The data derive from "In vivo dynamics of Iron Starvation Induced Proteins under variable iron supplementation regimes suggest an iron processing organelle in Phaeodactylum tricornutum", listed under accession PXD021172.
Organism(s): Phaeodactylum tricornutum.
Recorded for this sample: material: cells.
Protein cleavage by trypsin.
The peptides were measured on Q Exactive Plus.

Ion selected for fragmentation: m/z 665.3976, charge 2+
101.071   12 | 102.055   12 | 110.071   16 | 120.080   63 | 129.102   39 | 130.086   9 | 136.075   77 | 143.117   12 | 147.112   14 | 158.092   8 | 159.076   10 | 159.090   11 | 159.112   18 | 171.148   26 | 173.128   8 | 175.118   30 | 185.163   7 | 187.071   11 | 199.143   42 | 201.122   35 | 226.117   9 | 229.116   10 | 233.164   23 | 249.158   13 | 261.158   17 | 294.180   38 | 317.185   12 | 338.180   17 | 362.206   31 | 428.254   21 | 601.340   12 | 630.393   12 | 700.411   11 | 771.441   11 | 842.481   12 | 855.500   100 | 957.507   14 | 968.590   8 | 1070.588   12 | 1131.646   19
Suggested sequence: VVYLPQASALIR 99%
Formula: C62H104N16O16
Precursor error: -0.7 ppm
Explained intensity: 48%
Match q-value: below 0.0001
From protein: Uncharacterized protein (PTTT1_LOCUS3804, A0A8J9SE19)
Protein positions: 179-190
Organism: Phaeodactylum tricornutum
Measured neutral mass: 1328.781 Da
Order taken from the database: P5-Q6, S8-I11
Annotated peaks: 101.071 imm Q, 136.075 imm Y, 158.092 y1-17, 159.076 int(AS), 171.148 a2, 175.118 y1, 199.143 b2, 226.117 int(PQ), 362.206 b3, 428.254 y8(2+), 630.393 y6, 771.441 b7, 855.500 y8, 968.590 y9, 1131.646 y10
Probably mixed in: LFLDAAVIQQGR/2 at m/z 665.88, with 261.158 b2, 601.340 y5, 700.411 y6, 842.481 y8, 957.507 y9, 1070.588 y10